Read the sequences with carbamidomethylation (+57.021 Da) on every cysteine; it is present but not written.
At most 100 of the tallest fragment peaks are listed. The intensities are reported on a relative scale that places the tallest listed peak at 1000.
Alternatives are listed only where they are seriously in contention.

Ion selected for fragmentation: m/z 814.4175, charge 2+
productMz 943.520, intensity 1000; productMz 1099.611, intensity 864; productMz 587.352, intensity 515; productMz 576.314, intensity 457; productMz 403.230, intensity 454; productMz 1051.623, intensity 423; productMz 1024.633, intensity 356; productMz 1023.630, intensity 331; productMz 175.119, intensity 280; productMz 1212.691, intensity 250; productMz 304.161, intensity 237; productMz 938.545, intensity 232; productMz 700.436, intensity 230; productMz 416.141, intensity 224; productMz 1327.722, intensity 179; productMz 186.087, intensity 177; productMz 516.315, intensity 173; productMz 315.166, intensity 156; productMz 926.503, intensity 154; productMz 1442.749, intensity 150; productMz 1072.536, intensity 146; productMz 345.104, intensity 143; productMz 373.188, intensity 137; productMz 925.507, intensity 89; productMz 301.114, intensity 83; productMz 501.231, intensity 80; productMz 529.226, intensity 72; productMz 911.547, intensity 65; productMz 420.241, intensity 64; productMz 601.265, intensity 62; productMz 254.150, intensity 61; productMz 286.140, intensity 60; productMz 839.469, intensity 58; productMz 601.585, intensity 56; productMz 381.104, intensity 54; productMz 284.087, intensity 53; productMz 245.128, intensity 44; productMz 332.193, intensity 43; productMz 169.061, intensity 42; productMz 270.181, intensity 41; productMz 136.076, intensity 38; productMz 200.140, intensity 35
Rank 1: ANDDLK(fo)ENIAIVER (highly likely, 90%)
Modifications: formylation on K6; Monoisotopic mass: 1626.8213 Da; Precursor error: -0.5 ppm; Explained intensity: 66%; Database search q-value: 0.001
Matched peaks: y1 175.119, y2 304.161, y3 403.230, y4 516.315, y5 587.352, y6 700.436, y8 943.520, y9 1099.611, y10 1212.691, y11 1327.722, y12 1442.749, b2 186.087, b3 301.114, b4 416.141, b5 529.226, y8-H2O 925.507, y8-NH3 926.503, b2-NH3 169.061, b3-NH3 284.087, a5 501.231, internal LK(fo) 270.181, internal K(fo)E 286.140, internal NDD 345.104

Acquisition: Origin (species): Mus musculus. The sample: material: soleus muscle fiber sarcoplasm, laser-microdissected; extract: tryptic digest. Digestion was done with trypsin. Recorded on Q Exactive.